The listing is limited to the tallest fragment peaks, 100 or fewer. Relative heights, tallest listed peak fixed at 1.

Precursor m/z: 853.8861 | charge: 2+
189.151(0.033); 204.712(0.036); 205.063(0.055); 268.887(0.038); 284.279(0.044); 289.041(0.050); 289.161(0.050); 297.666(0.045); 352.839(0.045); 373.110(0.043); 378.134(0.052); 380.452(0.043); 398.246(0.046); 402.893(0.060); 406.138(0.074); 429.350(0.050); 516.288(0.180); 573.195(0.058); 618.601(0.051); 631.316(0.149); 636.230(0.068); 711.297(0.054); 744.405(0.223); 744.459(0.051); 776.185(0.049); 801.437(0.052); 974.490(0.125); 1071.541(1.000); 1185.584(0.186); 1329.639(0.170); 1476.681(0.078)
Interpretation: TEM[+15.9949]GSNPTELDQVNR
Probability: 99%
PTMs: oxidation on M3 | Theoretical neutral mass: 1705.7577 Da | Share of listed intensity explained: 74% | Bonds covered: 9 of 14 | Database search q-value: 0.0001 | From protein: Chaperone protein ClpB (clpB, Q99VB5) | Organism: Staphylococcus aureus | Observed mass: 1705.758 Da | Order not shown by the fragments: T1-E2, G4-S5, T8-E9, Q12-V13, N14-R15
Interpreted peaks: y2 = 289.16 | y4 = 516.29 | y5 = 631.32 | y6 = 744.41 | y8 = 974.49 | y9 = 1071.54 | y10 = 1185.58 | y12 = 1329.64 | y13 = 1476.68 | b3 = 378.13 | b6 = 636.23 | internal M[+15.9949]G = 205.06 | internal M[+15.9949]GSN = 406.14

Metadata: This one is from Staphylococcus aureus. Conditions of this sample: extract: insoluble protein fraction, trypsin digest. Digestion of the proteins employed trypsin. Data were collected on Q Exactive.